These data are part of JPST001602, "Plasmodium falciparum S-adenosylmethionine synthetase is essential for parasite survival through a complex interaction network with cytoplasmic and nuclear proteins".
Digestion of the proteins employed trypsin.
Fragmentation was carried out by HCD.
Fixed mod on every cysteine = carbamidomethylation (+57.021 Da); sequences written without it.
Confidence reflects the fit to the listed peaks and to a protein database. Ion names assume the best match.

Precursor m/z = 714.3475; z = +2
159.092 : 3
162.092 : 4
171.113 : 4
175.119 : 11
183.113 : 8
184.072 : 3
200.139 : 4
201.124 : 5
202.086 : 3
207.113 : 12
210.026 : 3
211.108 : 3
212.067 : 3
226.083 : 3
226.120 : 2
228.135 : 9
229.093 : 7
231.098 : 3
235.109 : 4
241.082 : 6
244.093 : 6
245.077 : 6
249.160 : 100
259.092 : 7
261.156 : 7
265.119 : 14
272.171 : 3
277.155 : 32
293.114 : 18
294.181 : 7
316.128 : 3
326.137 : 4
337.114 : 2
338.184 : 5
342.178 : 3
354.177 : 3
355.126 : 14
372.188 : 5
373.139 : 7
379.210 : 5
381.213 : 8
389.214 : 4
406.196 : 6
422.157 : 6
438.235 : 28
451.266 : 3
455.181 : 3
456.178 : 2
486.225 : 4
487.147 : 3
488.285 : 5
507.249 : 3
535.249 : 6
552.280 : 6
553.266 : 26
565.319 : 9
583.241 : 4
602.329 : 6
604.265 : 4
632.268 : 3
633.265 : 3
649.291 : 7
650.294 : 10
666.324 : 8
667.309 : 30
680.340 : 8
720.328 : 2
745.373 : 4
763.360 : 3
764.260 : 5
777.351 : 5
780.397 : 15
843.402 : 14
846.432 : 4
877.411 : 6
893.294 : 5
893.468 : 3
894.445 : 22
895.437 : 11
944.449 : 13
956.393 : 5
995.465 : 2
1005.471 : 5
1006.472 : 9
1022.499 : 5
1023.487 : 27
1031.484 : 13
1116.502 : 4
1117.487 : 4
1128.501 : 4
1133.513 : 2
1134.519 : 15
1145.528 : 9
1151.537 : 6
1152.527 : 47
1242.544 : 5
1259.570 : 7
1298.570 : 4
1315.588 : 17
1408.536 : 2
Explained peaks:
  294.18 y2
  381.21 y3
  438.24 y4
  552.28 y5
  666.32 y6
  1022.50 y9
  1151.54 y10
  277.16 b2
  406.20 b3
  535.25 b4
  649.29 b5
  1134.52 b10
  1005.47 y9-NH3
  1133.51 y10-H2O
  632.27 b5-NH3
  1116.50 b10-H2O
  1117.49 b10-NH3
  249.16 a2
  507.25 a4
  342.18 int. NLN
  355.13 int. EEN-H2O
  373.14 int. EEN
  422.16 int. YEE
  486.23 int. EENL
Candidate: IYEENLNNGSFK
Confidence: confident, 99%
Mods: none | Molecular formula: C63H94N16O22 | Calculated monoisotopic mass: 1426.6729 Da | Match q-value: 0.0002 | Observed mass: 1426.680 Da | Order taken from the database: I1-Y2, F11-K12